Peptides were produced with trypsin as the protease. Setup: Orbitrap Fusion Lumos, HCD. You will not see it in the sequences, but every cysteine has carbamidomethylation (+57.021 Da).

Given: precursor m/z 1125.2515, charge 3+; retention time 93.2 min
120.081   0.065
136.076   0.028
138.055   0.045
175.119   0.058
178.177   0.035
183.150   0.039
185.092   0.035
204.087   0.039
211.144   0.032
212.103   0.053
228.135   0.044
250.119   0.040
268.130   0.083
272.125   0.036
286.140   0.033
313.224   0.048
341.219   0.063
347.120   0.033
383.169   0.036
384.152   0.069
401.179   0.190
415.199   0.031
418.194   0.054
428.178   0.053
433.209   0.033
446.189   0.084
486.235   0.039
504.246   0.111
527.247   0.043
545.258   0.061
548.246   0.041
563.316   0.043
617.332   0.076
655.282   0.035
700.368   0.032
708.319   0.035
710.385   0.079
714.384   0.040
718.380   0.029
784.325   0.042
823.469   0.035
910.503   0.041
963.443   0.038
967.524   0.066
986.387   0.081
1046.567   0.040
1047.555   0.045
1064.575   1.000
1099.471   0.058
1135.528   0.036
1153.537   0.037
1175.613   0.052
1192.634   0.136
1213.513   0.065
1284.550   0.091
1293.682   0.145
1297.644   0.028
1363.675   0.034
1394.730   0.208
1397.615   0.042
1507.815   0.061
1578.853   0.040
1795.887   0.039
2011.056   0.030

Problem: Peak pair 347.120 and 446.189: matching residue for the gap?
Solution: The match is valine (V): gap 99.069, residue mass 99.068.

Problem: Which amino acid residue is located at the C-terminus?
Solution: Arginine, i.e. R.

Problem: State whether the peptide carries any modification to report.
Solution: Yes, record deamidation on N3.

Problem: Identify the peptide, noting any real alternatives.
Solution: SSN(deam)GVVYSSVATPIPSTFAITTQPGSIFSTTVR (fairly high)

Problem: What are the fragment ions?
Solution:
120.081 imm. F
136.076 imm. Y
175.119 y(1)
183.150 int PI-CO
185.092 int PS
211.144 int PI
268.130 int PST-H2O
272.125 int N(deam)GV
286.140 int PST
347.120 b(4)
418.194 a(5)
428.178 b(5)-H2O
433.209 int PSTF
446.189 b(5)
504.246 int PSTFA
527.247 b(6)-H2O
545.258 b(6)
563.316 y(5)
617.332 int PSTFAI
708.319 b(7)
710.385 y(6)
823.469 y(7)
910.503 y(8)
963.443 b(10)-H2O
967.524 y(9)
1046.567 y(10)-H2O
1047.555 y(10)-NH3
1064.575 y(10)
1135.528 b(12)-H2O
1153.537 b(12)
1175.613 y(11)-NH3
1192.634 y(11)
1293.682 y(12)
1363.675 b(14)
1394.730 y(13)
1507.815 y(14)
1578.853 y(15)
1795.887 b(18)
2011.056 y(19)

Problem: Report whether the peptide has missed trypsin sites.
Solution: Missed cleavages: none.

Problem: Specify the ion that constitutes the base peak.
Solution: The ion y(10) gives the peak at m/z 1064.575; it corresponds to the last 10 residues (PGSIFSTTVR), charge 1+.

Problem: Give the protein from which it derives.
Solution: Protein piccolo (PCLO, Q9PU36, Gallus gallus), residues 2996 to 3028; it is shared, with other genes numbering 1.

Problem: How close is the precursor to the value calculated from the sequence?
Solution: Compared with the calculated m/z (1125.2436), the error amounts to +7.0 ppm.